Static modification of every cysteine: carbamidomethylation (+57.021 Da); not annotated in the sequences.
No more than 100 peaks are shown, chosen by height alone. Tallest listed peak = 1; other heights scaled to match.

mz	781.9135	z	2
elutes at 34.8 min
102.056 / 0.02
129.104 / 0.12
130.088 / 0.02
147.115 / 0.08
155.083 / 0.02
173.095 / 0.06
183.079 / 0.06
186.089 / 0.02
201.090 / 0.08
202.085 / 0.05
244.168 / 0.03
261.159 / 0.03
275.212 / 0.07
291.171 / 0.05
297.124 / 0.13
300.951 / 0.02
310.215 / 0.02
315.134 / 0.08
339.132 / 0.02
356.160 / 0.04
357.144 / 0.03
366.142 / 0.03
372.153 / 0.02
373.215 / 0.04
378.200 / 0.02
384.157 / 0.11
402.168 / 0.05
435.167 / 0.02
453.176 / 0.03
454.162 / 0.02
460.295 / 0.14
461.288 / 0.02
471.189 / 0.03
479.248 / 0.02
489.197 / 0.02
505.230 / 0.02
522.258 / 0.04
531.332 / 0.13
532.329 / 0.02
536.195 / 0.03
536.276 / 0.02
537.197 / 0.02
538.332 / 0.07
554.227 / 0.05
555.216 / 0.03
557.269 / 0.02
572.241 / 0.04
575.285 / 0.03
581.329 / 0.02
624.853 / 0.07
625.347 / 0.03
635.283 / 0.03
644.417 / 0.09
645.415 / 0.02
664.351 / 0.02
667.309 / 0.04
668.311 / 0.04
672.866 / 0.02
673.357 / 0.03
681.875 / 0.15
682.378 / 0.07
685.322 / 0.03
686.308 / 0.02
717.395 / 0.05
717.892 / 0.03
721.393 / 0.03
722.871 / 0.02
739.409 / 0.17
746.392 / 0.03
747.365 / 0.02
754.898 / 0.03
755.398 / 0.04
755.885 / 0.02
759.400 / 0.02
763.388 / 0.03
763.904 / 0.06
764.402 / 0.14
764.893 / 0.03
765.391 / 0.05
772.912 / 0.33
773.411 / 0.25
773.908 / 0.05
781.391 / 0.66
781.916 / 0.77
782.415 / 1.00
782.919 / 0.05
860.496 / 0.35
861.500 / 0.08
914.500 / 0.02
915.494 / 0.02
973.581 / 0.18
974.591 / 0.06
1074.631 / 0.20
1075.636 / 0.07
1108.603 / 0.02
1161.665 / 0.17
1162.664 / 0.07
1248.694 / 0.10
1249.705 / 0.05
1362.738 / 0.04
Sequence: EANSSTLSELAGQKK (99%)
Formula: C64H111N19O26
Precursor mass error: +11.3 ppm
Share of listed intensity explained: 70%
Protein: Large ribosomal subunit protein bL9 (rplI, A0AAW8REQ6)
Protein positions: 38-52
Protein's organism: Carnobacterium divergens
Precursor neutral mass: 1561.812 Da
Annotated peaks:
precursor++ 13C	782.415
precursor++	781.916
y8	860.496
precursor-H2O++	772.912
precursor-H2O++ 13C	773.411
y10	1074.631
y9	973.581
y11	1161.665
y13++	681.875
y4	460.295
y5	531.332
b3-H2O	297.124
y1-H2O	129.104
b4-H2O	384.157
y12	1248.694
y6	644.417
y1	147.115
b3	315.134
y8 13C	861.500
b2	201.090
y12++	624.853
y11 13C	1162.664
y13++ 13C	682.378
y2	275.212
y10 13C	1075.636
a2	173.095
b2-H2O	183.079
y9 13C	974.591
precursor++ 13C2	782.919
int NS	202.085
precursor-H2O++ 13C2	773.908
y14++	717.395
b4	402.168
y12 13C	1249.705
b6-H2O	572.241
y13	1362.738
y13-NH3++	673.357
b5-H2O	471.189
y14++ 13C	717.892
b7-H2O	685.322
y13-H2O++	672.866
a1	102.056
y1-NH3	130.088
y6 13C	645.415
b7-NH3	686.308
b5	489.197
int AN	186.089

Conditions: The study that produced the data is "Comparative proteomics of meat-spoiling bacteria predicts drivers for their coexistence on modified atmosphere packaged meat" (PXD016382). Conditions of this sample: material: bacterial cells; medium: meat simulation medium; time: exponential growth phase. The peptides come from proteins digested with trypsin. The instrument in this experiment was Q Exactive HF-X; ions were fragmented by HCD.